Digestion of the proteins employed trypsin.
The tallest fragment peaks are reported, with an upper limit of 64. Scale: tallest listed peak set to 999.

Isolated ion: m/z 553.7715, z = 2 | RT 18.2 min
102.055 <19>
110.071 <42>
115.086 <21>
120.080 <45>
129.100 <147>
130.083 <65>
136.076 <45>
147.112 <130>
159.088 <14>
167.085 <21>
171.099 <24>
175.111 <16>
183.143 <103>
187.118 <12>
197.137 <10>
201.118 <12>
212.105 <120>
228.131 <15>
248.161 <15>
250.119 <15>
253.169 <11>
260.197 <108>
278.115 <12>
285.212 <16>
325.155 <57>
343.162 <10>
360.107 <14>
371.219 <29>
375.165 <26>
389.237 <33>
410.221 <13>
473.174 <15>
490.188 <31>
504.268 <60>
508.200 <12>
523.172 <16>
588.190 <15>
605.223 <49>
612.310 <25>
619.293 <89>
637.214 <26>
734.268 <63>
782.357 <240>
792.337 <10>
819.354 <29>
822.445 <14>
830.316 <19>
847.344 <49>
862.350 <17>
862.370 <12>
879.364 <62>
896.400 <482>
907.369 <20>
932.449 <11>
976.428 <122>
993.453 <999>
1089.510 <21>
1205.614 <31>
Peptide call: LPNYDDELK - very strong
PTMs: none
Molecular formula: C49H75N11O18
Calculated monoisotopic mass: 1105.5292 Da
Precursor mass error: -0.6 ppm
Intensity explained: 72%
Bonds covered: 8 of 8
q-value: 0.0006
Measured neutral mass: 1105.528 Da
Explained peaks:
imm(E): 102.06
imm(Y): 136.08
y1: 147.11
internal-PN: 212.11
internal-NY-CO: 250.12
y2: 260.20
internal-NY: 278.12
internal-PNY: 375.17
y3: 389.24
y4: 504.27
internal-PNYDD: 605.22
y5: 619.29
internal-PNYDDE: 734.27
y6: 782.36
a7: 819.35
b7-NH3: 830.32
b7: 847.34
y7: 896.40
y8-NH3: 976.43
y8: 993.45